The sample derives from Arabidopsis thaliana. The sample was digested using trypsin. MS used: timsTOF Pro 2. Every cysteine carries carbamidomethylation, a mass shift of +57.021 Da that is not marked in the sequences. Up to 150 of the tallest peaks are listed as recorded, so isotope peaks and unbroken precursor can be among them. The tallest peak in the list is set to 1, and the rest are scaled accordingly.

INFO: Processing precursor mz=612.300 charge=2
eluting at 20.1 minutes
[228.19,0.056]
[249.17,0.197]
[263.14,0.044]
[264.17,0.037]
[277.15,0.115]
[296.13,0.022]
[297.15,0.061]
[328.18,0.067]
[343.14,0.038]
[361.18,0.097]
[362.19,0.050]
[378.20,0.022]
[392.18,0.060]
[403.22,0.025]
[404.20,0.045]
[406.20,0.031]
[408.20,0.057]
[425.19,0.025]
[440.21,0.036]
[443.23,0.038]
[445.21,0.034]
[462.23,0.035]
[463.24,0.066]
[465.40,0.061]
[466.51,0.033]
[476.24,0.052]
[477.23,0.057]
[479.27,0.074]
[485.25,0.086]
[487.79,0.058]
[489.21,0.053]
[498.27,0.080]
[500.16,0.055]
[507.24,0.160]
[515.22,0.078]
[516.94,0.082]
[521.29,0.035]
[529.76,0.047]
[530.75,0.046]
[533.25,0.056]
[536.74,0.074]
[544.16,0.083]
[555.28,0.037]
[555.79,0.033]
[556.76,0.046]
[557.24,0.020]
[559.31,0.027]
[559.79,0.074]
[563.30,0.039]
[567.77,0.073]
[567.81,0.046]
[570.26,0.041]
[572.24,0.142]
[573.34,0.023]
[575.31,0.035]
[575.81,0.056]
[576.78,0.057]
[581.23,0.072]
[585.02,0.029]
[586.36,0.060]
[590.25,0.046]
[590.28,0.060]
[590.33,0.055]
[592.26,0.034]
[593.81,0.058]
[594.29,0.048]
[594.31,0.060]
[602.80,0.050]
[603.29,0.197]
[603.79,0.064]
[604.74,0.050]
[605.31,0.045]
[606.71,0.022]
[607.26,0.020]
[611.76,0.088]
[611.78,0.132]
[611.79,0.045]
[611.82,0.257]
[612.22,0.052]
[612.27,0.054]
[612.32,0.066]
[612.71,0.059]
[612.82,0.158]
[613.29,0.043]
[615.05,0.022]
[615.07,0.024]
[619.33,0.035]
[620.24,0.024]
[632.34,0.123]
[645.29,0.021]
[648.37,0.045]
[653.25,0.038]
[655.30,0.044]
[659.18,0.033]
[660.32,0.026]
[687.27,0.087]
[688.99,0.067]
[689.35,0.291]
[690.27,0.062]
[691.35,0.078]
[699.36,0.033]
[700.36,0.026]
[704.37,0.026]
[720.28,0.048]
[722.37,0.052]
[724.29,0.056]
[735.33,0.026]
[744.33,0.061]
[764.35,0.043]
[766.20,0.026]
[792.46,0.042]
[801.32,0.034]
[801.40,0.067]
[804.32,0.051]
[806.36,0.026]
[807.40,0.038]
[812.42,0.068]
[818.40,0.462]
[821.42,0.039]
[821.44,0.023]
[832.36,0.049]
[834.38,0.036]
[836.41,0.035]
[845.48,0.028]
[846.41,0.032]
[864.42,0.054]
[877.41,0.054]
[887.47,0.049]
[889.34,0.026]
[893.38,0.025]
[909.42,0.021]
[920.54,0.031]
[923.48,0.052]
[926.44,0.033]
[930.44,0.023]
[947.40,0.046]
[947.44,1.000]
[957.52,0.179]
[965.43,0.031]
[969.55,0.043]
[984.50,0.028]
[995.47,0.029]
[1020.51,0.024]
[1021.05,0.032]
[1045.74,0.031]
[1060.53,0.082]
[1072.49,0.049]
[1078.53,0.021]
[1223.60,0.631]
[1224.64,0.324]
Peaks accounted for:
* 947.44 = y9
* 818.40 = y8
* 689.35 = y7
* 603.29 = prec-18^2+
* 632.34 = y6
* 277.15 = b2
* 361.18 = y3
* 1060.53 = y10
* 603.79 = prec-18^2+ isotope
* 362.19 = y3 isotope
* 462.23 = y4
* 575.31 = y5
* 445.21 = y4-17
* 592.26 = b5
* 406.20 = b3
* 378.20 = a3
Ranked matches: {"YIEEGGLTGER": "high, 99%"}
PTMs: none
Elemental formula: C52H82N14O20
Matched intensity: 25%
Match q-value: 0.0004
Stretches of unproven order: G9-R11